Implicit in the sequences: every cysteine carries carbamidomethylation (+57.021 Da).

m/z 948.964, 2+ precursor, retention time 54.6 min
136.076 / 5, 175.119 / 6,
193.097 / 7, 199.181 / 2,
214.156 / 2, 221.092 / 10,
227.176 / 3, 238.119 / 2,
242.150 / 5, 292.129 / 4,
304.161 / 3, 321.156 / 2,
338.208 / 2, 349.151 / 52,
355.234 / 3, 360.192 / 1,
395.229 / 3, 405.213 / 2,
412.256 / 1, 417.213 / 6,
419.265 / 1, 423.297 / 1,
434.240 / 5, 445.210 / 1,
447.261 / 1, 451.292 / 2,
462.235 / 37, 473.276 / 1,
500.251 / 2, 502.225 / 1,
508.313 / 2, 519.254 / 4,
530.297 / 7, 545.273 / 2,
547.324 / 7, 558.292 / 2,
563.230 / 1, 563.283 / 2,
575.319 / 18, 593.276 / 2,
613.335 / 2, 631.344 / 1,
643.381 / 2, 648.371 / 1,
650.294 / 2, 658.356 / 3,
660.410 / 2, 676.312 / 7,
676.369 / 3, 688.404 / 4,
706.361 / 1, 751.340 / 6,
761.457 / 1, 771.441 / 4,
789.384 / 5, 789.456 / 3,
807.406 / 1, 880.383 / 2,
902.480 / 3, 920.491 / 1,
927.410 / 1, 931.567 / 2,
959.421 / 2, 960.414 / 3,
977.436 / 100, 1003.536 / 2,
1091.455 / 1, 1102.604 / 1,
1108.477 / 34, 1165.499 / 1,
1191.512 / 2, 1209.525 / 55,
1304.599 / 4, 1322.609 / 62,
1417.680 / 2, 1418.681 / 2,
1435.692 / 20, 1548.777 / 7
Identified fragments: y_1 +R (175.119), y_2 +E (304.161), y_4 +SQ (519.254), y_5 +M (650.294), y_6 +T (751.340), y_7 +E (880.383), y_8 +P (977.436), y_9 +M (1108.477), y_10 +T (1209.525), y_11 +L (1322.609), y_12 +I (1435.692), y_13 +L (1548.777), b_2 +GY (221.092), b_3 +Q (349.151), b_4 +L (462.235), b_5 +I (575.319), b_6 +L (688.404), b_7 +T (789.456), b_8 +M (920.491), y_4-NH3 (502.225), y_8-H2O (959.421), y_8-NH3 (960.414), y_9-NH3 (1091.455), y_10-H2O (1191.512), y_11-H2O (1304.599), y_12-H2O (1417.680), b_4-NH3 (445.210), b_5-NH3 (558.292), b_7-H2O (771.441), b_8-H2O (902.480), a_2 (193.097), a_3 (321.156), a_4 (434.240), a_5 (547.324), a_6 (660.410), a_7 (761.457), int(LI-CO) (199.181), int(QL-CO) (214.156), int(LI) (227.176), int(QL) (242.150), int(YQ) (292.129), int(QLI) (355.234), int(YQL) (405.213), immonium Y (136.076), y_12-H2O isotope (1418.681)
Interpretation: GYQLILTMPETMSQER
Estimated probability: 99%
Chemical formula: C81H133N21O27S2
Monoisotopic mass: 1895.9121 Da
Backbone bonds with an ion: 13 of 15
Protein's organism: Synechocystis sp.
Measured neutral mass: 1895.913 Da
Order not fixed by the main ion series: G1-Y2, S13-Q14

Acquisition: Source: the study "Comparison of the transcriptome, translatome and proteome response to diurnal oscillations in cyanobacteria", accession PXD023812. The biological material was derived from Synechocystis sp. PCC 6803 substr. GT-I. The sample: strain: PCC 6803 substrain GT-I; material: cells; medium: BG-11; setting: turbidostat photobioreactor, artificial day-night light regime, 7% CO2. Proteins were subjected to digestion with trypsin. Acquired on Q Exactive HF with HCD.